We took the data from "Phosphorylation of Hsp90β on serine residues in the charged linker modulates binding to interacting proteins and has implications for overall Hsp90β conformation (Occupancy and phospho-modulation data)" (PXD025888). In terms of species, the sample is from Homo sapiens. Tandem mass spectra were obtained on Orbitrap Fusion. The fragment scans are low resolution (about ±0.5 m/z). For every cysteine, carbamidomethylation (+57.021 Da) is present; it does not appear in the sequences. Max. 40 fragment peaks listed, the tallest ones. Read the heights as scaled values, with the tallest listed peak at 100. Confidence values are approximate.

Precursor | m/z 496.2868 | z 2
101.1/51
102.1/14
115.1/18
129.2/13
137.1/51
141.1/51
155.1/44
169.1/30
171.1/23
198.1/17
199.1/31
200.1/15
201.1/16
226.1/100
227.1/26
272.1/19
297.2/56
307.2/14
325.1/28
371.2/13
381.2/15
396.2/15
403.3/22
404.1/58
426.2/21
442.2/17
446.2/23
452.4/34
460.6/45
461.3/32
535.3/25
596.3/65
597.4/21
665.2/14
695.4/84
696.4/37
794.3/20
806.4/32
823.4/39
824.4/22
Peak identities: 155.1 = y1 | 226.1 = y2 | 426.2 = y4 | 596.3 = y6 | 695.4 = y7 | 823.4 = y8 | 461.3 = y9(2+) | 169.1 = b2 | 396.2 = b4 | 137.1 = y1-18 | 403.3 = y8-18(2+) | 141.1 = a2 | 297.2 = y3 or b3 | 597.4 = y6 13C | 696.4 = y7 13C | 824.4 = y8 13C
Assignment: APQVVAEAAK[+8.0142] - very high, 99%
PTMs: a heavy SILAC label on K10 | Elemental formula: C37[13C]6H74N10[15N]2O14 | Theoretical neutral mass: 990.5589 Da | Matched intensity: 54% | Protein: H/ACA ribonucleoprotein complex subunit DKC1 (DKC1, O60832) | Location: 434-443 | Organism: Homo sapiens | Order taken from the database: V5-A6, E7-A8